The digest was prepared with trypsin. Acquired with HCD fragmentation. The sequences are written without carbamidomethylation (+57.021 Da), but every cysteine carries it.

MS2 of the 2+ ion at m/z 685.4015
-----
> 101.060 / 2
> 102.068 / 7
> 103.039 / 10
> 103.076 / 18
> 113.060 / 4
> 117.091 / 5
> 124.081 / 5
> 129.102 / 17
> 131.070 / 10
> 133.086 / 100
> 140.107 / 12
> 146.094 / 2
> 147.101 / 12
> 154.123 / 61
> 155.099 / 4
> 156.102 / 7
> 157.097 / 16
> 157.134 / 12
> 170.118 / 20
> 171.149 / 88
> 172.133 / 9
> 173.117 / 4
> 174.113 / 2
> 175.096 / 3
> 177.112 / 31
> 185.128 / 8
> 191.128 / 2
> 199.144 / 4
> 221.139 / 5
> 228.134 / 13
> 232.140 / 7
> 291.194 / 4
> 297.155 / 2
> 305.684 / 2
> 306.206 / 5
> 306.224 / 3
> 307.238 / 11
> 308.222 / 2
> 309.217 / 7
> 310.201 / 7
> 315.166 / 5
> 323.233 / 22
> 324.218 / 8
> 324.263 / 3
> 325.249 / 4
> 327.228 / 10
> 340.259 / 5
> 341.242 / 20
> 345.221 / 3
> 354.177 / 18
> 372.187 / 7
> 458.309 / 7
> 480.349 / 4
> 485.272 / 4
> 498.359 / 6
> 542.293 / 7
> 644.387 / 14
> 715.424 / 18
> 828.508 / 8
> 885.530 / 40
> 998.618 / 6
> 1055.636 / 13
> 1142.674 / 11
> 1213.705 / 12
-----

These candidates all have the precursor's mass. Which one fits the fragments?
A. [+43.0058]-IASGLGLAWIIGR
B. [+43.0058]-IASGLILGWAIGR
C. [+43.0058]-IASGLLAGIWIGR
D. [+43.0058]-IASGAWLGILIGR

Answer: A ([+43.0058]-IASGLGLAWIIGR). Matched ions (b and y): 17 for A, 12 for B, 13 for C and 11 for D.

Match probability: 90%
Ion assignments: 232.140 [y2], 345.221 [y3], 458.309 [y4], 644.387 [y5], 715.424 [y6], 828.508 [y7], 885.530 [y8], 998.618 [y9], 1055.636 [y10], 1142.674 [y11], 1213.705 [y12], 157.097 [b1], 228.134 [b2], 315.166 [b3], 372.187 [b4], 485.272 [b5], 542.293 [b6], 297.155 [b3-H2O], 354.177 [b4-H2O], 129.102 [a1]